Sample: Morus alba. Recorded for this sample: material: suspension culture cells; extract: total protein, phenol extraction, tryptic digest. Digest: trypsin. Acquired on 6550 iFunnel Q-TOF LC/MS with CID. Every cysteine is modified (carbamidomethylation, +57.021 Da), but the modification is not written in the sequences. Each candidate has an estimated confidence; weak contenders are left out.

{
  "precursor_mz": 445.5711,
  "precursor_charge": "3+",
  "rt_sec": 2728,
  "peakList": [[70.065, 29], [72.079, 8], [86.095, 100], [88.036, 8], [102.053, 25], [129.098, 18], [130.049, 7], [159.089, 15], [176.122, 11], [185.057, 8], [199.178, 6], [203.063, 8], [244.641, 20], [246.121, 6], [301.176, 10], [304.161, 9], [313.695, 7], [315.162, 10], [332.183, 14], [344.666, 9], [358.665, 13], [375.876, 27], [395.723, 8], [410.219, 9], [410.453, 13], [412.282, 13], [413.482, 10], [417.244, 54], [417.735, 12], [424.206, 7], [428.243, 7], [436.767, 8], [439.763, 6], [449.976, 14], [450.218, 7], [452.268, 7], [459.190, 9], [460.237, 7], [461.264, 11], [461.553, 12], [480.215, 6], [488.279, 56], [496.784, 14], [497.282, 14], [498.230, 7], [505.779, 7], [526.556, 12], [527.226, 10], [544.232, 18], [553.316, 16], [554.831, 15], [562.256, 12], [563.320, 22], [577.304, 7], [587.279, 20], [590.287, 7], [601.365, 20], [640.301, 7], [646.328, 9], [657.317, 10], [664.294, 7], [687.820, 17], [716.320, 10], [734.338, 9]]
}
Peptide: EKFEAELALER
Match probability: 0.90
Modified residues: none
Theoretical neutral mass: 1333.6878 Da
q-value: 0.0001
Source protein: RWD domain-containing protein 1 (L484_008117, W9QFF9)
Location: 551-561
Observed mass: 1333.691 Da
Order not fixed by the main ion series: E1-E6, E10-R11
Interpreted peaks: 86.095 imm(L/I), 102.053 a(1), 244.641 y(4) 2+, 304.161 y(2), 358.665 b(6)-H2O 2+, 417.244 y(3), 424.206 b(7) 2+, 488.279 y(4), 587.279 b(5)-H2O, 601.365 y(5), 716.320 b(6)-H2O, 734.338 b(6)